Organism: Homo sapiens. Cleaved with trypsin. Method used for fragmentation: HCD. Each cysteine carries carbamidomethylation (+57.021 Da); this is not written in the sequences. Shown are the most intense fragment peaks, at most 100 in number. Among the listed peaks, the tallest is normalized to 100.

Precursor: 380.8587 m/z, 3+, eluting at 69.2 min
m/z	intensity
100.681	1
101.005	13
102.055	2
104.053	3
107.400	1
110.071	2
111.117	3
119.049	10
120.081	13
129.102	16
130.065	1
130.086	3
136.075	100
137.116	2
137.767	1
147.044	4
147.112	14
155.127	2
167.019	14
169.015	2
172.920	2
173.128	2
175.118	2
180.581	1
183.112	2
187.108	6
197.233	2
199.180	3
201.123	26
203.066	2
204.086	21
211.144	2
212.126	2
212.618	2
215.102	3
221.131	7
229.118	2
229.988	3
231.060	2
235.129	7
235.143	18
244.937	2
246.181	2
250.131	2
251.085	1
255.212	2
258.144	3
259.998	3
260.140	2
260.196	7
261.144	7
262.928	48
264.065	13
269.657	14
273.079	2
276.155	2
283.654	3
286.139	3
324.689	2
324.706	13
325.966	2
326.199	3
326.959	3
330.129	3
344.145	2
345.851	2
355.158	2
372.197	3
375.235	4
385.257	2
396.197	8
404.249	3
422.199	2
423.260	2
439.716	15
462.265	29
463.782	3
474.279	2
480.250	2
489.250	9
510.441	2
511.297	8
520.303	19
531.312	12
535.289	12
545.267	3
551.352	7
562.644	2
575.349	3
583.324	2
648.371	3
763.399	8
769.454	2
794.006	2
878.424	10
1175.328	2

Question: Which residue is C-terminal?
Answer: K, that is, lysine.

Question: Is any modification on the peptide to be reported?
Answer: Modifications to report: none.

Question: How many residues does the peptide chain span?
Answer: Number of residues: 9.

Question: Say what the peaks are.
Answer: 102.055 [immonium E] | 104.053 [immonium M] | 129.102 [y1-H2O] | 130.086 [y1-NH3] | 136.075 [immonium Y] | 147.112 [y1] | 235.143 [a2] | 258.144 [y2-H2O] | 276.155 [y2] | 324.689 [y5++] | 330.129 [internal VDD] | 344.145 [internal DDI] | 404.249 [y3] | 439.716 [y7++] | 489.250 [y8++] | 535.289 [y4] | 648.371 [y5] | 763.399 [y6] | 878.424 [y7]

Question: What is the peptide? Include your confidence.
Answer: YVDDIMKEK (prob. 99%)